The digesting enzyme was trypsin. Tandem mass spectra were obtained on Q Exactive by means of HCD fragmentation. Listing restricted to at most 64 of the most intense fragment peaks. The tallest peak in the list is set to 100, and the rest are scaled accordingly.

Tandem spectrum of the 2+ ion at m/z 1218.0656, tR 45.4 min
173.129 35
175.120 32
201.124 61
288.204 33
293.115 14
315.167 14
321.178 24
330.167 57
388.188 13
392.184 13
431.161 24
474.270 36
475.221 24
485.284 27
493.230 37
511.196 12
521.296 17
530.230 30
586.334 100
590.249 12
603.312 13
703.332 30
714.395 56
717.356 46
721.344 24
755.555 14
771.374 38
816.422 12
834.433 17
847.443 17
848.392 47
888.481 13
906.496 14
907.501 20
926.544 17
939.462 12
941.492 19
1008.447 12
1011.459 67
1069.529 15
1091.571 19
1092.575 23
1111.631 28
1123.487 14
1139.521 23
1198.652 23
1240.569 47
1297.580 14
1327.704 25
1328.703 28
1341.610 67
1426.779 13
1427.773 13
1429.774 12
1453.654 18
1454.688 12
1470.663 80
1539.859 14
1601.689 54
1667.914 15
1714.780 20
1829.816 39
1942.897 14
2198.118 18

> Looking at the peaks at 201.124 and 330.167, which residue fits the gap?
Observed 129.043, residue mass 129.043, matched to glutamate (E).

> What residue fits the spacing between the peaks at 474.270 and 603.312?
Peak-to-peak difference 129.042; matches glutamate (E), residue mass 129.043.

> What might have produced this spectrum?
SLEYIDLMETTQYMNEGELR (very high)

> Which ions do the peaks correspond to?
- y12, 1470.663
- y8, 1011.459
- y11, 1341.610
- b2, 201.124
- b3, 330.167
- y13, 1601.689
- y10, 1240.569
- y7, 848.392
- y6, 717.356
- y15, 1829.816
- b4, 493.230
- y4, 474.270
- a2, 173.129
- y2, 288.204
- y1, 175.120
- b6-H2O, 703.332
- b4-H2O, 475.221
- b6, 721.344
- y9, 1139.521
- y14, 1714.780
- b7, 834.433
- internal EY, 293.115
- y16, 1942.897
- y5, 603.312
- internal YID, 392.184
- b7-H2O, 816.422

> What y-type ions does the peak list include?
y1, y2, y4, y5, y6, y7, y8, y9, y10, y11, y12, y13, y14, y15 and y16.

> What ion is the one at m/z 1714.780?
Peak at m/z 1714.780, assigned y14: the last 14 residues (LMETTQYMNEGELR), charge 1+.

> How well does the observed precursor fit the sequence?
From the calculated m/z, 1218.0589, an error of +5.5 ppm follows.

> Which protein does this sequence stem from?
Protein deacetylase HDAC6 (HDAC6, Q9UBN7), residues 146 to 165.